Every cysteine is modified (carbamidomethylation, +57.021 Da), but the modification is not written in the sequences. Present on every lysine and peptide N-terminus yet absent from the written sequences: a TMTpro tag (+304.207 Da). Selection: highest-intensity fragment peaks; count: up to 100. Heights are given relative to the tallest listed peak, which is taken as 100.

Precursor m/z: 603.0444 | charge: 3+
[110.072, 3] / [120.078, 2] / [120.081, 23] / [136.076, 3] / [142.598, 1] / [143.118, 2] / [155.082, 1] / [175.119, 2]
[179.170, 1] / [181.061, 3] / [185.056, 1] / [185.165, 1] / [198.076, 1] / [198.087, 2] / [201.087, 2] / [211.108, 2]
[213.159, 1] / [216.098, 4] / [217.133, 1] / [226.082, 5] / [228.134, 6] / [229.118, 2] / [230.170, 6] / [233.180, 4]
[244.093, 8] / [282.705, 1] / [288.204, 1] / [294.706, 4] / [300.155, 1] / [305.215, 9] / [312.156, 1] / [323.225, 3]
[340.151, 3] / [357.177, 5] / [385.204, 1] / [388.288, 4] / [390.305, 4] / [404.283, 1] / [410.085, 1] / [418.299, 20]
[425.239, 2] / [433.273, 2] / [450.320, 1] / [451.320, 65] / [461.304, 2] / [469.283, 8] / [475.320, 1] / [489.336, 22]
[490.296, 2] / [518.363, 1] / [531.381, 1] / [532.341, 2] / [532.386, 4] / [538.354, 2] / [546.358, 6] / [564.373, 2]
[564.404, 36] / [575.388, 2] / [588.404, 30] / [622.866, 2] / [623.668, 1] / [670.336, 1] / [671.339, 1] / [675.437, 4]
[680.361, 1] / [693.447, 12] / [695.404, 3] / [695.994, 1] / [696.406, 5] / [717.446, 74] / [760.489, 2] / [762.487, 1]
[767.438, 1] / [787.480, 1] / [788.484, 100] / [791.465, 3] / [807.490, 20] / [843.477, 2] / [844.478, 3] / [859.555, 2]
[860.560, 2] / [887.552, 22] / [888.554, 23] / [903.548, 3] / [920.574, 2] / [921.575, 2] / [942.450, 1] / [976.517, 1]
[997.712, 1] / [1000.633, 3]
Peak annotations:
y1 +K: 451.32
y2 +L: 564.40
y2²⁺: 282.71
y3 +E: 693.45
y4 +N: 807.49
y5 +I: 920.57
b1 +L: 418.30
b2 +A: 489.34
b3 +V: 588.40
b4 +E: 717.45
b5 +A: 788.48
b6 +V: 887.55
b7 +I: 1000.63
y3-H2O: 675.44
y5-NH3: 903.55
a1: 390.31
a5: 760.49
a6: 859.56
int(VI-CO): 185.17
int(EA): 201.09
int(VE-H2O): 211.11
int(VI): 213.16
int(NE-CO): 216.10
int(NE-H2O): 226.08
int(IN): 228.13
int(VE): 229.12
int(NE): 244.09
int(AVE): 300.16
int(INE): 357.18
whole tag: 305.22
a6 isotope: 860.56
b6 isotope: 888.55
y5 isotope: 921.58
Putative IDs:
1) LAVEAVINELK - 99%
Molecular formula: C70[13C]14H145N15[15N]4O23
Calculated mass: 1806.1112 Da
Precursor error: +0.1 ppm
Matched intensity: 77%
Source protein: 60 kDa heat shock protein, mitochondrial (HSPD1, A0A9F2RBB2)
Position in protein: 146-156
Organism: Python bivittatus
Measured neutral mass: 1806.111 Da
Order not shown by the fragments: none

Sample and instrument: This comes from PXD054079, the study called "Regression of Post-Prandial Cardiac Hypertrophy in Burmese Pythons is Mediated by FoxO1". Biological source: Python bivittatus. Recorded for this sample: material: heart ventricle tissue; mixed: pooled feeding timepoints (TMT multiplex). The digesting enzyme was trypsin. Instrument: Q Exactive HF-X. Fragment peaks have been charge-reduced to 1+ wherever their charge could be determined.